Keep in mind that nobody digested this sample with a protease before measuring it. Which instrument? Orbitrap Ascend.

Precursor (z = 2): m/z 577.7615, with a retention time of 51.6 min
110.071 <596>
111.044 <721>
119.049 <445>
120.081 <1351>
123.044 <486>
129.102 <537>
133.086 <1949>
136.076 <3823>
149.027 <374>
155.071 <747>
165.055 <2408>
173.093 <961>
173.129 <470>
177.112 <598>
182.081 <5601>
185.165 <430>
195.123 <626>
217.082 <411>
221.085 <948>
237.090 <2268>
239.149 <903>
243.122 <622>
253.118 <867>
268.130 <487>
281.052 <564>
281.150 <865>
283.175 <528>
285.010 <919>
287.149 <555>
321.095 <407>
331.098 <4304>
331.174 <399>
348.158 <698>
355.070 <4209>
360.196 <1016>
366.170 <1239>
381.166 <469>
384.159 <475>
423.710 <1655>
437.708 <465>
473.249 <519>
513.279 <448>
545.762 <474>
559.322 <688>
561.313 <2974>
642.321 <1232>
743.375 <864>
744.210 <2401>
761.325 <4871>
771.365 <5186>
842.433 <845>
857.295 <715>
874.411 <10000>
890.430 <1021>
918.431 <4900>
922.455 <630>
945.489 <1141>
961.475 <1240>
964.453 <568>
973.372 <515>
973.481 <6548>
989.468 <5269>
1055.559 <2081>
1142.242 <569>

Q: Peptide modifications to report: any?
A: Yes. Present: oxidation on M9.

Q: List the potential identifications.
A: RENIEEFAM[Oxidation] - very strong

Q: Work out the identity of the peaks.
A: immonium F at 120.081 | y2-CH4SO+ at 173.093 | y2+ at 237.090 | int(EFA) at 348.158 | y3+ at 384.159 | b4+ at 513.279 | precursor-CH4SO++ at 545.762 | b5+ at 642.321 | b6+ at 771.365 | b7+ at 918.431 | a8+ at 961.475 | b8+ at 989.468

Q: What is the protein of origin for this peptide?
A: Armadillo repeat-containing protein 6 (ARMC6, Q6NXE6), residues 41 to 49.

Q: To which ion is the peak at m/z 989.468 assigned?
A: That's b8+ at m/z 989.468, in other words the first 8 residues (RENIEEFA), charge 1+.